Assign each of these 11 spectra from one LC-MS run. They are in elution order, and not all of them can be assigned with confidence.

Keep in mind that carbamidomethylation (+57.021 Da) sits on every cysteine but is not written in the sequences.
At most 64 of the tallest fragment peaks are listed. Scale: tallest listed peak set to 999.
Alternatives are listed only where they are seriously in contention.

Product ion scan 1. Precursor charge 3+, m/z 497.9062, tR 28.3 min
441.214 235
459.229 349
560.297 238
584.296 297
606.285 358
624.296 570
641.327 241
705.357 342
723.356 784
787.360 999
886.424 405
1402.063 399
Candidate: KDNTFVYM[Oxidation]CGLK, probable, 90%
Modified residues: oxidation on M8; Monoisotopic mass: 1490.6898 Da; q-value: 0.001; Neutral mass: 1490.697 Da
Assignments: b4-H2O = 441.214 | b4 = 459.229 | b5 = 606.285 | y5 = 624.296 | b6 = 705.357 | y6-CH4SO = 723.356 | y6 = 787.360 | y7 = 886.424

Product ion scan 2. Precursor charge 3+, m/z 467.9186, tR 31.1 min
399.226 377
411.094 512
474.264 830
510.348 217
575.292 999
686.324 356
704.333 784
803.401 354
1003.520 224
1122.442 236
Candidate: SLPTSLVETGQNR, probable, 90%
Modified residues: none; Monoisotopic mass: 1400.7260 Da; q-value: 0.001; Neutral mass: 1400.734 Da
Assignments: b4 = 399.226 | y5 = 575.292 | y6-H2O = 686.324 | y6 = 704.333 | y7 = 803.401 | y9 = 1003.520

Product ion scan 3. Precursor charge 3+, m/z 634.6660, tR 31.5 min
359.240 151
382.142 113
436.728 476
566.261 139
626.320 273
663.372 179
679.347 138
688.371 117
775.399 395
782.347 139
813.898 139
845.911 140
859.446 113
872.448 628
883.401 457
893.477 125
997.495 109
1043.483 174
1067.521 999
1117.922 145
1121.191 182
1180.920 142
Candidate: ALDEHLITHPSDVDALR, probable, 90%
Modified residues: none; Monoisotopic mass: 1900.9643 Da; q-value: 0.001; Neutral mass: 1900.976 Da
Assignments: y3 = 359.240 | y8++ = 436.728 | b5 = 566.261 | b6 = 679.347 | y6 = 688.371 | y7 = 775.399 | y8 = 872.448 | b8 = 893.477

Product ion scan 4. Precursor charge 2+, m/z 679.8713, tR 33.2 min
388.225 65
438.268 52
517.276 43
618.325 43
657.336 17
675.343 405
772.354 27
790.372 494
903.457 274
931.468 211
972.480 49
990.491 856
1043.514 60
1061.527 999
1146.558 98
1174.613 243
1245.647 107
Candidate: IAIASLDGTEVGGR, secure, 99%
Modified residues: none; Monoisotopic mass: 1357.7201 Da; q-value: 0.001; Neutral mass: 1357.728 Da
Assignments: b5-H2O = 438.268 | y5 = 517.276 | y6 = 618.325 | y7-H2O = 657.336 | y7 = 675.343 | y8-H2O = 772.354 | y8 = 790.372 | y9 = 903.457 | y10-H2O = 972.480 | y10 = 990.491 | y11-H2O = 1043.514 | y11 = 1061.527 | y12 = 1174.613 | y13 = 1245.647

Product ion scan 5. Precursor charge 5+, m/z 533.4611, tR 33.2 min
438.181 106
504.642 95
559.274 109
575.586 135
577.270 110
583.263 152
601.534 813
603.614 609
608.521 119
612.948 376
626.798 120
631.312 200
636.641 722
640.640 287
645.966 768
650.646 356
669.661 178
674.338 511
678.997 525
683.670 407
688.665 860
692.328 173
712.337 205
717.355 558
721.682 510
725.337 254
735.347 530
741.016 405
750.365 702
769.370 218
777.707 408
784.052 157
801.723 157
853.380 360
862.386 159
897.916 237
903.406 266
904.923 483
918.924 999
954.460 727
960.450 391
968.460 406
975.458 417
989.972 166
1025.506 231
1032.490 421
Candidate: unknown
Neutral mass: 2662.269 Da

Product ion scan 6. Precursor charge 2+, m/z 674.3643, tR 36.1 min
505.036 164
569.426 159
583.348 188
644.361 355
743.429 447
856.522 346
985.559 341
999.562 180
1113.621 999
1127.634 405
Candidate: SFGAELVLTDPAK, probable, 90%
Modified residues: none; Monoisotopic mass: 1346.7082 Da; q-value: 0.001; Neutral mass: 1346.714 Da
Assignments: y6 = 644.361 | y7 = 743.429 | y8 = 856.522 | y9 = 985.559 | y11 = 1113.621

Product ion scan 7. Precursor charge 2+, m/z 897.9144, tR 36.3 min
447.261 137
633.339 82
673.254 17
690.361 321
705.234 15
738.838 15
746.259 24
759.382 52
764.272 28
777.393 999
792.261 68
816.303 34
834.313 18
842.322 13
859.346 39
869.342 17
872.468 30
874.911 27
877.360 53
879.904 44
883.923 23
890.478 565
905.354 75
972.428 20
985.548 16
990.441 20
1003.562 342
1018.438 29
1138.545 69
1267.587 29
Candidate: unassigned
Neutral mass: 1793.814 Da

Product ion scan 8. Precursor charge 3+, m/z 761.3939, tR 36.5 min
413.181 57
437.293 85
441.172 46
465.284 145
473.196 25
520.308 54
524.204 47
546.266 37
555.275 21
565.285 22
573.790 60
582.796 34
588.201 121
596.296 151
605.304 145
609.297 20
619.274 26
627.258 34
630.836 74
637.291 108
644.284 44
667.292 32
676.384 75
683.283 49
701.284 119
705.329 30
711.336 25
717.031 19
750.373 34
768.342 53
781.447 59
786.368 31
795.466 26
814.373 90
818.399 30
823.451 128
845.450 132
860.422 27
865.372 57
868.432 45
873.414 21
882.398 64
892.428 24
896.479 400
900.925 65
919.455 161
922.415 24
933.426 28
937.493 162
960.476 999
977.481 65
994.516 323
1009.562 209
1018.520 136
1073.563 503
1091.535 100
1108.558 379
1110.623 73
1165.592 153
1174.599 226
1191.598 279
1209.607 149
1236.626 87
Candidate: unidentified
Neutral mass: 2281.160 Da

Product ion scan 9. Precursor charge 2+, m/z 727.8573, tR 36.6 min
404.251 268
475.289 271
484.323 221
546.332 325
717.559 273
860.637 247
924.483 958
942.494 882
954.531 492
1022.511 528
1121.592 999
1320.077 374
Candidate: WM[Oxidation]VEEFAAAGISK, probable, 90%
Modified residues: oxidation on M2; Monoisotopic mass: 1453.6912 Da; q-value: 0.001; Neutral mass: 1453.700 Da
Assignments: y4 = 404.251 | y5 = 475.289 | y6 = 546.332 | y10 = 1022.511 | y11 = 1121.592

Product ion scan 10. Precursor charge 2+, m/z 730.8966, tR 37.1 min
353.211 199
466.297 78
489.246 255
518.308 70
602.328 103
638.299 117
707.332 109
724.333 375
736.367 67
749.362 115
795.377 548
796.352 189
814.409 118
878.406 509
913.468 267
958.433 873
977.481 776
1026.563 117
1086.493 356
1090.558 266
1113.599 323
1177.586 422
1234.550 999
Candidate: VALSIVEM[Oxidation]LGQER, secure, 99%
Modified residues: oxidation on M8; Monoisotopic mass: 1459.7705 Da; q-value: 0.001; Neutral mass: 1459.779 Da
Assignments: y4 = 489.246 | y5 = 602.328 | y6 = 749.362 | y7-CH4SO = 814.409 | y7 = 878.406 | y8 = 977.481 | y9-CH4SO = 1026.563 | y9 = 1090.558 | y10-CH4SO = 1113.599 | y10 = 1177.586

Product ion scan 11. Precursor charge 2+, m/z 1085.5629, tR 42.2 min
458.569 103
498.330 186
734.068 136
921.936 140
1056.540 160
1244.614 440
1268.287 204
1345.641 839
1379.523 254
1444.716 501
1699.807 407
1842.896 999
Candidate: EVVPGMIVTGMEVAEIDGAPR, probable, 90%
Modified residues: none; Monoisotopic mass: 2169.0810 Da; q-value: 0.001; Neutral mass: 2169.111 Da
Assignments: y10 = 1056.540 | y12 = 1244.614 | y13 = 1345.641 | y14 = 1444.716 | y18 = 1842.896

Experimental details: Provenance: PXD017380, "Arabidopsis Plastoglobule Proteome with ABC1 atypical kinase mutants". The biological source of the sample is Arabidopsis thaliana. The study asks how loss of ABC1 atypical kinases changes the protein composition of chloroplast plastoglobules and thylakoids in Arabidopsis. Wild type and null mutants abc1k1, abc1k3 and abc1k6 were grown on soil, and plastoglobule and thylakoid proteins were separated on two gels (biological replicates). Each lane was cut into gel slices and analysed by label-free LC-MS/MS. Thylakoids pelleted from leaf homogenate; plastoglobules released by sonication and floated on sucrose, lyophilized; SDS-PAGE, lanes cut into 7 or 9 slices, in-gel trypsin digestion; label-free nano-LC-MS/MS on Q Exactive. The sample: strain: Col-0; time: 2.5 weeks growth; medium: soil, 16 hour photoperiod. Proteins were proteolysed with trypsin. Instrument | Q Exactive.